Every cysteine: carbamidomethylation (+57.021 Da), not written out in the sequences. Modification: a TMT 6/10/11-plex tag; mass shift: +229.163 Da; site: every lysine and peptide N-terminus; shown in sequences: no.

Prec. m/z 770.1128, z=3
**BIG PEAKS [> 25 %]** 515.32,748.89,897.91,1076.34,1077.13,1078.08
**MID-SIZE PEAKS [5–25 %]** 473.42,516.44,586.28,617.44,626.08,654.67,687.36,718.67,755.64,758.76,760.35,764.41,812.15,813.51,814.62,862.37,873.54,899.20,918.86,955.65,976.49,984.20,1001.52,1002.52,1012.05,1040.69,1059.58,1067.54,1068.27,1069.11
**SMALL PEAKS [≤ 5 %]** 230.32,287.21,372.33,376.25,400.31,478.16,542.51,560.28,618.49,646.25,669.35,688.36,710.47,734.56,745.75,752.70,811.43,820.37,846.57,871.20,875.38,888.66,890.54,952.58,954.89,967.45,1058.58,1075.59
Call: GIDATWQGPALRPVGSPK
Chance of being right: 99%
Formula: C99[13C]8H172N26[15N]2O28; Calculated monoisotopic mass: 2307.3105 Da; Bonds covered: 13 of 17; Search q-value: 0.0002; Measured neutral mass: 2307.317 Da
What each peak is: {"376.25": "y1", "473.42": "y2", "560.28": "y3", "617.44": "y4", "813.51": "y6", "626.08": "y10²⁺", "654.67": "y11²⁺", "718.67": "y12²⁺", "811.43": "y13²⁺", "862.37": "y14²⁺", "897.91": "y15²⁺", "287.21": "b1", "400.31": "b2", "515.32": "b3", "586.28": "b4", "687.36": "b5", "873.54": "b6", "1001.52": "b7", "1058.58": "b8", "748.89": "b12²⁺", "846.57": "b14²⁺", "952.58": "y7-NH3", "669.35": "b5-H2O", "372.33": "a2", "516.44": "b3 iso1", "618.49": "y4 iso1", "688.36": "b5 iso1", "814.62": "y6 iso1", "1002.52": "b7 iso1"}

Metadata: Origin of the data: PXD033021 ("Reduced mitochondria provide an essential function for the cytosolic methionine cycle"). The sample derives from Paratrimastix pyriformis. Differential centrifugation fractions (9 pellets plus cytosol); SP3 trypsin digestion; TMT10plex labelling; pooled and high-pH reversed-phase fractionated into 8 fractions; nanoLC on 50 cm EASY-Spray column, Orbitrap Fusion SPS-MS3. Conditions of this sample: material: cells; tmt channels: differential centrifugation subcellular fractions (LOPIT). The protease here was trypsin. The mass spectrometer used was Orbitrap Fusion, with CID as the fragmentation method. Fragment m/z values are accurate only to about 0.5.